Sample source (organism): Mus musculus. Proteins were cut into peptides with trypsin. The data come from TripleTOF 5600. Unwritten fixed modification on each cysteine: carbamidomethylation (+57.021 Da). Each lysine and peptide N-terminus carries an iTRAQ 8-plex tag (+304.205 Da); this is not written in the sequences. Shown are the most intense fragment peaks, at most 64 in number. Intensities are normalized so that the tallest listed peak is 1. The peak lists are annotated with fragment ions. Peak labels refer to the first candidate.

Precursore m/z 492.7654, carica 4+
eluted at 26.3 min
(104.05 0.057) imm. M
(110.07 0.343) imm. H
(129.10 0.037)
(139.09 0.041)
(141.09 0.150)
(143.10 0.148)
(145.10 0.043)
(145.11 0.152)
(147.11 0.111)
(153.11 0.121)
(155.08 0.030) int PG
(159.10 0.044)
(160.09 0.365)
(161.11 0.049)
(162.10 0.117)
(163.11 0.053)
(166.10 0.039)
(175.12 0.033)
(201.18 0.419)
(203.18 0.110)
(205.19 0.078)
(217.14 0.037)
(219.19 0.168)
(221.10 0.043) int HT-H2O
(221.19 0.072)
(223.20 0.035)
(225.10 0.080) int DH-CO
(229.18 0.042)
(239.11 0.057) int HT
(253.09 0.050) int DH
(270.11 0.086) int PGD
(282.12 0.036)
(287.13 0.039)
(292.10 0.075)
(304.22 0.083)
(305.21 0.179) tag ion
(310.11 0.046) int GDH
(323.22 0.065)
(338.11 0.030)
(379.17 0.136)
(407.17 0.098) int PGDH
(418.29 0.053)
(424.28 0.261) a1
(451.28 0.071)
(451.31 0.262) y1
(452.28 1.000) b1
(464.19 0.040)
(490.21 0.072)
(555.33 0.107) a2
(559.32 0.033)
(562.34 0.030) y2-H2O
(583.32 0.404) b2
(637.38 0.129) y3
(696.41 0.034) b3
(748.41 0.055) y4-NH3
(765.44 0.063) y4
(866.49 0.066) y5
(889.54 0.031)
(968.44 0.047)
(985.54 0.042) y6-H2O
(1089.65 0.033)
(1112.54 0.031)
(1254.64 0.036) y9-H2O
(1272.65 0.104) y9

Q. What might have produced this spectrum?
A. FMLPGDHTQGEK (prob. 0.99)